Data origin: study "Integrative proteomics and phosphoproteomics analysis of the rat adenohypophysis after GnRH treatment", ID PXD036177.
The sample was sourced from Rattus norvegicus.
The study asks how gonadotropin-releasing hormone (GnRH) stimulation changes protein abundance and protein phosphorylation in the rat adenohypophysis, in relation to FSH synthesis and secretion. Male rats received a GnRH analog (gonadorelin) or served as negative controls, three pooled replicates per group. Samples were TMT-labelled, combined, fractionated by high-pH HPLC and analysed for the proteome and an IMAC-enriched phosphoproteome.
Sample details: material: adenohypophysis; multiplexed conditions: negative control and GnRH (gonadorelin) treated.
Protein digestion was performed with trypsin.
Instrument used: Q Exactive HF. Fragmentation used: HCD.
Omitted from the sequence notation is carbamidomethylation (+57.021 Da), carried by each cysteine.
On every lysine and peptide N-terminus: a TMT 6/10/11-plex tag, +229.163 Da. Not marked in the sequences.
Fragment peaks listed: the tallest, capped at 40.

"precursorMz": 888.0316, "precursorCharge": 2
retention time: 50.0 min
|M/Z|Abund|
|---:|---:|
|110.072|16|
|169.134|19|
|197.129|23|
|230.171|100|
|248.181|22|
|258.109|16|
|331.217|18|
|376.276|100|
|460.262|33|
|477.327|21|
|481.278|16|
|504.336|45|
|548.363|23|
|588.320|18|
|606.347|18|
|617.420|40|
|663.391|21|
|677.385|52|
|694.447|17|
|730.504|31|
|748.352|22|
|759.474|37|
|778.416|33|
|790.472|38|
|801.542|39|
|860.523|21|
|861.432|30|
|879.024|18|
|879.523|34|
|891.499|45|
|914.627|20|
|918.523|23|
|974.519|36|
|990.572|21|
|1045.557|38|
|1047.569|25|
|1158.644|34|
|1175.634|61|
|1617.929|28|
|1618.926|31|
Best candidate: TEQCLLALLQK, probability 0.99
PTMs: only the fixed ones
Calculated monoisotopic mass: 1774.0428 Da
Error: +3.3 ppm
Share of listed intensity explained: 52%
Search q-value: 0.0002
Order not shown by the fragments: none
Labelled peaks: 230.17: intact tag; 258.11: int(EQ); 331.22: b1; 376.28: y1; 460.26: b2; 504.34: y2; 588.32: b3; 617.42: y3; 730.50: y4; 748.35: b4; 801.54: y5; 861.43: b5; 879.02: precursor-H2O^2; 879.52: precursor-NH3^2; 914.63: y6; 974.52: b6; 1045.56: b7; 1158.64: b8